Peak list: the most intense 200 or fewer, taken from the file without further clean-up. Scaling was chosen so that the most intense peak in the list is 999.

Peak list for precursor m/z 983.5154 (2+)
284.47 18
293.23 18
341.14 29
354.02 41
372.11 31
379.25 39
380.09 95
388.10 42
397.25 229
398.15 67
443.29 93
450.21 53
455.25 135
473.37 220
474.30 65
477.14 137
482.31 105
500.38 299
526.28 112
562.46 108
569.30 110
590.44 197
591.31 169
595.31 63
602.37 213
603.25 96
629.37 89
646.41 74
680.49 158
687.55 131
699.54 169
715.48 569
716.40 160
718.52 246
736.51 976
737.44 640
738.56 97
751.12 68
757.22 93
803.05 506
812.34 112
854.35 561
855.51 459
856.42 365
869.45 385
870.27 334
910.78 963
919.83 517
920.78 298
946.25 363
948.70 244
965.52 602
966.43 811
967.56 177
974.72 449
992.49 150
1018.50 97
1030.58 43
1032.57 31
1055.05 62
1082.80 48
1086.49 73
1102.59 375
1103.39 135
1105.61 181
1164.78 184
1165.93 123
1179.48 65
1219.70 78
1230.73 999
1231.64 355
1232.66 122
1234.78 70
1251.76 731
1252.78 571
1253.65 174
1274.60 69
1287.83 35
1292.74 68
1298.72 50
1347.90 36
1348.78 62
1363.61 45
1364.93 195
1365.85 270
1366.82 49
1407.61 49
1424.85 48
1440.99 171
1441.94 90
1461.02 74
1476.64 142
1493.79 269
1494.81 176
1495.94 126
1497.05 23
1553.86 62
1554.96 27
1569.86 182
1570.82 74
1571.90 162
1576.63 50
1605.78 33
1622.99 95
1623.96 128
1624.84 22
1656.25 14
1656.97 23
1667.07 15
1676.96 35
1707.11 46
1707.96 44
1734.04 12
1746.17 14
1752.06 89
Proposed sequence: SQKEEISD[Carbamidomethyl]QKPIEHIK
Match confidence: highly likely, 90%
Formula: C84H140N24O30
Calculated monoisotopic mass: 1965.0167 Da
Error: -0.2 ppm
Intensity explained: 43%
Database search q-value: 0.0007
Order not shown by the fragments: S1-K3, D8-Q9, P11-I12, H14-I15
Matched peaks: y3 = 397.25 | y4 = 526.28 | y6 = 736.51 | y9 = 1164.78 | y10 = 1251.76 | y11 = 1364.93 | y12 = 1493.79 | y13 = 1622.99 | b4 = 473.37 | b5 = 602.37 | b6 = 715.48 | b9 = 1102.59 | b10 = 1230.73 | b13 = 1569.86 | b15^2 = 910.78 | y3-H2O = 379.25 | y6-H2O = 718.52 | y10-NH3 = 1234.78 | y11-NH3 = 1347.90 | y14-NH3 = 1734.04 | b4-H2O = 455.25 | a6 = 687.55 | precursor-H2O^2 = 974.72 | y3 M+1 = 398.15 | b4 M+1 = 474.30 | b5 M+1 = 603.25 | b6 M+1 = 716.40 | y9 M+1 = 1165.93 | b10 M+1 = 1231.64 | y10 M+1 = 1252.78 | y12 M+1 = 1494.81 | b13 M+1 = 1570.82

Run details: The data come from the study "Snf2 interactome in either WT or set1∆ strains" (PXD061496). The sample is from Saccharomyces cerevisiae. Sample conditions: material: Snf2-GFP affinity purification; extract: GFP nanobody pull-down, in-gel trypsin digest. The enzyme used for digestion was trypsin. Measured on Orbitrap Fusion. MS2 resolution: low (0.5 m/z tolerance).